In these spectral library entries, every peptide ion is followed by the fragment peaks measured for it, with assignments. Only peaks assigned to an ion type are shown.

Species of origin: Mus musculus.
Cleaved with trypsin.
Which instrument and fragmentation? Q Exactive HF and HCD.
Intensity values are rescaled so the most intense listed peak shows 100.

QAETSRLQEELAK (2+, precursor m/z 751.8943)
<pre>
743.384 = 100 <parent-NH3++>
742.889 = 70 <parent-H2O++>
147.113 = 38 <y(1)>
218.150 = 34 <y(2)>
577.776 = 23 <b(10)-H2O++>
1172.555 = 22 <b(10)>
129.103 = 22 <y(1)-H2O>
1356.682 = 21 <b(12)>
586.779 = 20 <b(10)++>
1285.647 = 19 <b(11)>
130.086 = 15 <y(1)-NH3>
634.316 = 15 <b(11)-H2O++>
331.234 = 13 <y(3)>
1155.532 = 10 <b(10)-NH3>
669.834 = 10 <b(12)-H2O++>
1043.516 = 9 <b(9)>
200.103 = 8 <b(2)>
460.277 = 7 <y(4)>
1026.484 = 7 <b(9)-NH3>
587.826 = 6 <y(10)++>
687.863 = 6 <y(12)++>
914.470 = 6 <b(8)>
1339.644 = 6 <b(12)-NH3>
172.109 = 6 <a(2)>
1154.533 = 5 <b(10)-H2O>
1303.699 = 5 <y(11)>
1174.641 = 5 <y(10)>
1268.599 = 5 <b(11)-NH3>
678.849 = 5 <b(12)++>
200.139 = 4 <y(2)-H2O>
1375.706 = 4 <y(12) 13C>
1374.697 = 4 <y(12)>
183.076 = 4 <b(2)-NH3>
589.327 = 3 <y(5)>
102.055 = 3 <immonium E>
643.326 = 3 <b(11)++>
1338.666 = 3 <b(12)-H2O>
513.751 = 3 <b(9)-NH3++>
897.440 = 3 <b(8)-NH3>
101.072 = 3 <a(1)>
</pre>
Conf.: secure

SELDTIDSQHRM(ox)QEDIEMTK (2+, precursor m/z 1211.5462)
<pre>
1179.556 = 100 <parent-CH4SO++>
621.326 = 23 <y(5)>
1022.452 = 22 <b(17)++>
1202.552 = 18 <parent-H2O++>
989.453 = 14 <b(9)>
379.202 = 13 <y(3)>
824.877 = 12 <y(13)++>
957.948 = 12 <b(16)++>
508.246 = 10 <y(4)>
1087.984 = 9 <b(18)++>
1129.498 = 8 <b(19)-H2O++>
901.385 = 8 <b(15)++>
1138.501 = 8 <b(19)++>
792.880 = 7 <y(13)-CH4SO++>
736.358 = 6 <y(6)>
248.161 = 6 <y(2)>
217.083 = 5 <b(2)>
1103.518 = 5 <y(18)++>
1802.771 = 5 <b(15) 13C>
546.245 = 5 <b(5)>
490.233 = 4 <y(4)-H2O>
1648.763 = 4 <y(13)>
1013.950 = 4 <b(17)-NH3++>
1737.772 = 4 <b(15)-CH4SO>
147.113 = 4 <y(1)>
1801.779 = 4 <b(15)>
330.166 = 3 <b(3)>
1282.606 = 3 <b(11)>
445.194 = 3 <b(4)>
774.353 = 3 <b(7)>
865.397 = 3 <y(7)>
641.316 = 3 <b(6)-H2O>
779.352 = 3 <b(13)++>
528.233 = 3 <b(5)-H2O>
1126.496 = 3 <b(10)>
1686.770 = 3 <b(14)>
980.951 = 3 <y(16)-NH3++>
</pre>
Conf.: secure

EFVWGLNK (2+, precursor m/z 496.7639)
<pre>
617.340 = 100 <y(5)>
431.261 = 97 <y(4)>
159.091 = 81 <immonium W>
249.123 = 76 <a(2)>
120.081 = 68 <immonium F>
129.102 = 55 <y(1)-H2O>
261.155 = 50 <y(2)>
716.408 = 39 <y(6)>
147.113 = 33 <y(1)>
277.118 = 32 <b(2)>
259.108 = 18 <b(2)-H2O>
130.086 = 17 <y(1)-NH3>
300.660 = 16 <y(5)-NH3++>
374.240 = 12 <y(3)>
544.252 = 11 <b(4)-H2O>
143.118 = 11 <int. GL-CO>
102.055 = 10 <a(1)>
600.317 = 9 <y(5)-NH3>
171.113 = 9 <int. GL>
286.154 = 9 <int. VW>
244.107 = 9 <int. WG>
</pre>
Conf.: secure

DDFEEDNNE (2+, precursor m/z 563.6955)
<pre>
120.081 = 100 <immonium F>
102.055 = 36 <immonium E>
231.062 = 30 <b(2)>
378.131 = 23 <b(3)>
203.067 = 21 <a(2)>
262.104 = 18 <y(2)>
245.075 = 18 <y(2)-NH3>
148.061 = 18 <y(1)>
130.050 = 13 <y(1)-H2O>
244.092 = 12 <y(2)-H2O>
507.176 = 10 <b(4)>
350.135 = 10 <a(3)>
406.161 = 10 <int. FEE>
</pre>
Conf.: secure